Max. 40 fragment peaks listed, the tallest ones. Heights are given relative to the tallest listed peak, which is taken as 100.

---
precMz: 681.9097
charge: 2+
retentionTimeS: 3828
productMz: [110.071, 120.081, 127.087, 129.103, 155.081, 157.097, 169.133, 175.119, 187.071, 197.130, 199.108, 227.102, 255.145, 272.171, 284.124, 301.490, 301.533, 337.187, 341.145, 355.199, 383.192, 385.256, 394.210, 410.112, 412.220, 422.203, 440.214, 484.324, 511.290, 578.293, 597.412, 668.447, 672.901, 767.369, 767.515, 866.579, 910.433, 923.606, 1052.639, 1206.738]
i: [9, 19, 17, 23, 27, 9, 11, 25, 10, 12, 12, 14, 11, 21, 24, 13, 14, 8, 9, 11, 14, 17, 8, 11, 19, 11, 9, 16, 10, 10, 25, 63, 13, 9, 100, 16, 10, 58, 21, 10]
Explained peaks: internal GP-CO 127.087, a2 129.103, internal GP 155.081, b2 157.097, y1 175.119, internal EG 187.071, internal PE-CO 199.108, internal PE 227.102, y2-NH3 255.145, y2 272.171, internal GPE 284.124, internal GPEG 341.145, internal VGPE 383.192, y3 385.256, a5 412.220, b5-H2O 422.203, b5 440.214, y4 484.324, b7-H2O 578.293, y5 597.412, y6 668.447, precursor-H2O²⁺ 672.901, y7 767.515, y8 866.579, y9 923.606, y10 1052.639
Sequences that fit:
  GVGPEGVVALVLPR | 0.99
PTMs: none | Molecular formula: C62H107N17O17 | Precursor mass error: +1.3 ppm

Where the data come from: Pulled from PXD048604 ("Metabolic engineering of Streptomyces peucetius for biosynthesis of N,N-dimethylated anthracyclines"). The sample is from Streptomyces peucetius subsp. caesius. Proteins were subjected to digestion with trypsin. Acquisition: HCD on Q Exactive HF.